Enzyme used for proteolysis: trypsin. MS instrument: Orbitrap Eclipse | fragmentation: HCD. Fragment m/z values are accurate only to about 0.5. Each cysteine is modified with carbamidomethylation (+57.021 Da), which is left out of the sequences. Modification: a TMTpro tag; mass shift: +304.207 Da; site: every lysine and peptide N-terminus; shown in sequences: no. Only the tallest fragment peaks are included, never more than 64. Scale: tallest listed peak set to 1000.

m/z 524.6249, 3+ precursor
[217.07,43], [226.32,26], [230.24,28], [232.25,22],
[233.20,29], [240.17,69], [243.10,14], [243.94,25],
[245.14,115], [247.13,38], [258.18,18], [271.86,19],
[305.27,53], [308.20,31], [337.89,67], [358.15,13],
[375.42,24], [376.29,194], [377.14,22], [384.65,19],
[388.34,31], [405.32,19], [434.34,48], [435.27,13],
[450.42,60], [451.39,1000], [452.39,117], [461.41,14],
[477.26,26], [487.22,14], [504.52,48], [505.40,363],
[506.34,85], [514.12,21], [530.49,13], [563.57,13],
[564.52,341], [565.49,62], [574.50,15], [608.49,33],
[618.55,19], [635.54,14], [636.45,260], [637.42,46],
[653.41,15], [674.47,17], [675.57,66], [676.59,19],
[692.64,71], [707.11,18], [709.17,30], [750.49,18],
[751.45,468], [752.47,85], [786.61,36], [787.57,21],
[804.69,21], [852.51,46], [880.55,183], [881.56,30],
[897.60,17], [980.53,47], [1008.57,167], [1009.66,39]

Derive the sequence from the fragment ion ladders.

The 3+ precursor ion, m/z 524.6249, has neutral mass 1570.853 Da.

For the y series, read from the C-terminus and start from water plus a proton (19.018):
y1 451.39: +432.37 = K(+304.21)
y2 564.52: +113.13 = L/I
y3 692.64: +128.12 = Q
Gap from the last y ion to MH+: 879.22 = unidentified residues

b series (read from the N-terminus; start 1.007, a proton):
b2 505.40: +504.39 = a gap (could be A + E, or L/I + S, or T + V, after taking off the terminal +304.21, in either order)
b3 636.45: +131.05 = M
b4 751.45: +115.00 = D
b5 880.55: +129.10 = E
b6 1008.57: +128.02 = Q
Going from the last b ion to the whole peptide (MH+ minus water): 545.28 = a gap (could be K(+304.21) + L/I, in either order)

So far the sequence reads [504.39 Da]MDEQLK, with masses in place of the unread parts. Read L as L or I.

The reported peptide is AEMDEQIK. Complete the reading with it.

Gap 504.39 -> [TMTpro]-AE (504.287)
Whole peptide: calculated 1570.852 Da, measured 1570.853.

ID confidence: firm
Fragment assignments: 226.32 = y1^2+, 376.29 = b1 or b4^2+, 434.34 = y1-NH3, 435.27 = y1-NH3 13C, 451.39 = y1, 452.39 = y1 13C, 505.40 = b2, 506.34 = b2 13C, 564.52 = y2, 565.49 = y2 13C, 608.49 = a3, 636.45 = b3, 637.42 = b3 13C, 675.57 = y3-NH3, 676.59 = y3-NH3 13C, 692.64 = y3, 751.45 = b4, 752.47 = b4 13C, 880.55 = b5, 881.56 = b5 13C, 1008.57 = b6, 1009.66 = b6 13C